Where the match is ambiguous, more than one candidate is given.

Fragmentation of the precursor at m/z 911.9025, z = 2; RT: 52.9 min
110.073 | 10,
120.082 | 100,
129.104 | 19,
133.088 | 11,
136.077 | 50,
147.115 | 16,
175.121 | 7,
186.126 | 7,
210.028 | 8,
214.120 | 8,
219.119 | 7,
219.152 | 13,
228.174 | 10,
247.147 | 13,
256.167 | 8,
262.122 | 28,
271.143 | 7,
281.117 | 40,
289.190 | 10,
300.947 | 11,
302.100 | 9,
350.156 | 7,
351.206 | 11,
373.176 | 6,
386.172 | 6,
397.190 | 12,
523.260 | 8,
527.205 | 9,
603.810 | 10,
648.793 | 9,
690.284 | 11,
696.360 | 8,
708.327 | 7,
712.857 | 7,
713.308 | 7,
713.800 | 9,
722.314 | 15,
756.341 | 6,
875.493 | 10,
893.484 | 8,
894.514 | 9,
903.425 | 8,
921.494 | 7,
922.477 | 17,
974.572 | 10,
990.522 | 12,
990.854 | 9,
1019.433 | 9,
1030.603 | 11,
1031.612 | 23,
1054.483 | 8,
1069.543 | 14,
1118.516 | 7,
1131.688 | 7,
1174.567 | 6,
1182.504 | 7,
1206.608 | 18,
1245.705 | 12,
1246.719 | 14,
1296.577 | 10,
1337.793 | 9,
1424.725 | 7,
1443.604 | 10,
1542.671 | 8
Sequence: GGFYSELYHNQM(ox)VFD (90%)
Modified residues: oxidation on M12 | Precursor error: +12.9 ppm | Intensity explained: 39% | Measured neutral mass: 1821.790 Da
Assignments:
F immonium	120.082
Y immonium	136.077
y2	281.117
b3	262.122
b12++	722.314
b11	1296.577
H immonium	110.073
b12	1443.604
b11++	648.793
b12-NH3++	713.800
internal HNQM(ox)	527.205
b13	1542.671
b9	1054.483
b12-H2O++	713.308

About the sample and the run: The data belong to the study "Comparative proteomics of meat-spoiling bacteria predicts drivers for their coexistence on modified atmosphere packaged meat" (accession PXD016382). Experimental condition: material: bacterial cells; medium: meat simulation medium; time: exponential growth phase. The digesting enzyme was trypsin. Recorded with HCD fragmentation (instrument: Q Exactive HF-X).